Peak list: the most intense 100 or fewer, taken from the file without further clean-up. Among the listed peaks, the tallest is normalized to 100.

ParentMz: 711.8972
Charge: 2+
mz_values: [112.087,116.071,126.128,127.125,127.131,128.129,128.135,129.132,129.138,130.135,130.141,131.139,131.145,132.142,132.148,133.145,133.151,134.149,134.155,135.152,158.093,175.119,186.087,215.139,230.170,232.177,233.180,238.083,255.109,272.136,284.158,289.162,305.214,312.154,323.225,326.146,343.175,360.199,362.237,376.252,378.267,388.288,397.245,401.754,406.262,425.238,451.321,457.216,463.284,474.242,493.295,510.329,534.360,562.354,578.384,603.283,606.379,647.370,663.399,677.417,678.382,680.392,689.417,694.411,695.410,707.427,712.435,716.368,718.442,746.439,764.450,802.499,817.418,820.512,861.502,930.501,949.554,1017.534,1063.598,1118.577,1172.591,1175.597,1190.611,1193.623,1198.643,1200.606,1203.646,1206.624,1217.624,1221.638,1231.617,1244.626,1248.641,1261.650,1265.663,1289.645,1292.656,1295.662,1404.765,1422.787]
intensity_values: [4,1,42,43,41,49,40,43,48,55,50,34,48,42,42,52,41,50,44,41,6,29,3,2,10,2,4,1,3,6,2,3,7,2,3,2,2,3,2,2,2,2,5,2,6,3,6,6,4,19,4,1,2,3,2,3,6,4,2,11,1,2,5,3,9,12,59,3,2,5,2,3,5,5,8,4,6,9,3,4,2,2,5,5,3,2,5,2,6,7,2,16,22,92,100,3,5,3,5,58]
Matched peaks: 175.119 y1 +R; 289.162 y2 +N; 360.199 y3 +A; 474.242 y4 +N; 603.283 y5 +E; 716.368 y6 +I; 817.418 y7 +T; 930.501 y8 +L; 1017.534 y9 +S; 406.262 b1 +[TMTpro]-T; 493.295 b2 +S; 606.379 b3 +L; 707.427 b4 +T; 820.512 b5 +I; 949.554 b6 +E; 1063.598 b7 +N; 158.093 y1-NH3; 272.136 y2-NH3; 343.175 y3-NH3; 457.216 y4-NH3; 689.417 b4-H2O; 802.499 b5-H2O; 378.267 a1; 578.384 a3; 1422.787 p; 112.087 Imm-R-NH3; 305.214 intact tag; 126.128 tag reporter; 127.125 tag reporter; 127.131 tag reporter; 128.129 tag reporter; 128.135 tag reporter; 129.132 tag reporter; 129.138 tag reporter; 130.135 tag reporter; 130.141 tag reporter; 131.139 tag reporter; 131.145 tag reporter; 132.142 tag reporter; 132.148 tag reporter; 133.145 tag reporter; 133.151 tag reporter; 134.149 tag reporter; 134.155 tag reporter; 135.152 tag reporter
Putative peptide: [TMTpro]-TSLTIENANR
Confidence: very high, 99%
Competing matches: none in contention
Modified residues: a TMTpro tag on the N-terminus; Calculated mass: 1421.7799 Da; Share of listed intensity explained: 69%; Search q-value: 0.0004; Source protein: Titin (TTN, Q8WZ42); Taxon: Homo sapiens; Observed mass: 1421.780 Da; Residues whose order the peaks leave open: none

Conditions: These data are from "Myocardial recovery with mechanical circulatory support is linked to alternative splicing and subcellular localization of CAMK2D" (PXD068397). The material is from Homo sapiens. Cleavage enzyme: trypsin. What were the spectra measured on? Q Exactive HF-X. Peaks come from MaxQuant's processed lists, in which most multiply charged fragments are given as 1+.